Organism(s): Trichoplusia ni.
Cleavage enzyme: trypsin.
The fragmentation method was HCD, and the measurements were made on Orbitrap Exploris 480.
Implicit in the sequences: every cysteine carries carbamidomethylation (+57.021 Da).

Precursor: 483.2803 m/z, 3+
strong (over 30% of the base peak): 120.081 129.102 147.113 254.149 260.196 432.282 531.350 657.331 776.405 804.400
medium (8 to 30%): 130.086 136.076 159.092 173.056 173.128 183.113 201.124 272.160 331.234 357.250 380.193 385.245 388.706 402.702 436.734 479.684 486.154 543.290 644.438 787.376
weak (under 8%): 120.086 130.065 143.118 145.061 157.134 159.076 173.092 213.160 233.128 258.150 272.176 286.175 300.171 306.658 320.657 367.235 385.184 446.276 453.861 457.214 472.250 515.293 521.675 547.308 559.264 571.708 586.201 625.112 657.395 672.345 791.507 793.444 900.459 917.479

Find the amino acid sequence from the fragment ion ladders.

The precursor at m/z 483.2803, charge 3+, has a neutral mass of 1446.819 Da.

y ions in order from the C-terminus, measured from water plus a proton (19.018):
y1 147.113: +128.095 = K
y2 260.196: +113.083 = L/I
y3 331.234: +71.038 = A
y4 432.282: +101.048 = T
y5 531.350: +99.068 = V
y6 644.438: +113.088 = L/I
y7 791.507: +147.069 = F
MH+ minus the last y ion: 656.32 = a gap, left open

Stepping through the b ions from the N-terminus, beginning from a proton (1.007):
b2 201.124: +200.117 = possibly L/I + S, or T + V
b4 472.250: +271.126 = possibly D + R
b5 543.290: +71.040 = A
b6 657.331: +114.041 = N
b7 804.400: +147.069 = F
b8 917.479: +113.079 = L/I

From these steps alone: <gap 200.117><gap 271.126>ANFLVTALK. Mass does not tell L from I, so L stands for either.

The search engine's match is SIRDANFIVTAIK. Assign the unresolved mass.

SI accounts for the 200.117 gap (calc. 200.116).
RD accounts for the 271.126 gap (calc. 271.128).
Its calculated mass is 1446.819 Da, and the precursor gives 1446.819.

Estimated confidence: 99%
Interpreted peaks: 147.113 y1; 260.196 y2; 331.234 y3; 432.282 y4; 531.350 y5; 644.438 y6; 791.507 y7; 201.124 b2; 472.250 b4; 543.290 b5; 657.331 b6; 804.400 b7; 402.702 b7²⁺; 917.479 b8; 129.102 y1-H2O; 130.086 y1-NH3; 183.113 b2-H2O; 320.657 b6-NH3²⁺; 787.376 b7-NH3; 900.459 b8-NH3; 173.128 a2; 515.293 a5; 776.405 a7; 173.092 int. TA; 213.160 int. IV; 254.149 int. VTA-H2O; 272.160 int. VTA; 286.175 int. TAI; 385.245 int. IVTA; 457.214 int. RDAN; 120.081 immonium F